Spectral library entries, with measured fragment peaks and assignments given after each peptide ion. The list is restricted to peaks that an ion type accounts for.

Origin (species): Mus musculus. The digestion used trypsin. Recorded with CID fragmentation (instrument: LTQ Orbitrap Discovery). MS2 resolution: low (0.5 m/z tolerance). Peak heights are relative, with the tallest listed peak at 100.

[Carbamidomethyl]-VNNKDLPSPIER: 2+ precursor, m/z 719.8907
368.2/8 = b3-NH3;
385.0/10 = b3;
497.3/5 = y4-NH3;
514.3/28 = y4;
584.8/7 = y10 2+;
601.5/14 = y5;
610.2/21 = b5-H2O;
611.3/25 = b5-NH3;
612.4/5 = b5-NH3 iso1;
628.2/47 = b5;
629.2/8 = b5 iso1;
642.0/17 = y11 2+;
724.3/11 = b6-NH3;
741.2/31 = b6;
742.3/6 = b6 iso1;
811.4/100 = y7;
812.5/27 = y7 iso1;
926.3/92 = y8;
927.4/32 = y8 iso1;
1054.5/20 = y9;
1055.7/7 = y9 iso1;
1135.5/5 = b10;
1168.5/15 = y10;
1169.5/5 = y10 iso1;
1264.5/9 = b11
Match confidence: 85%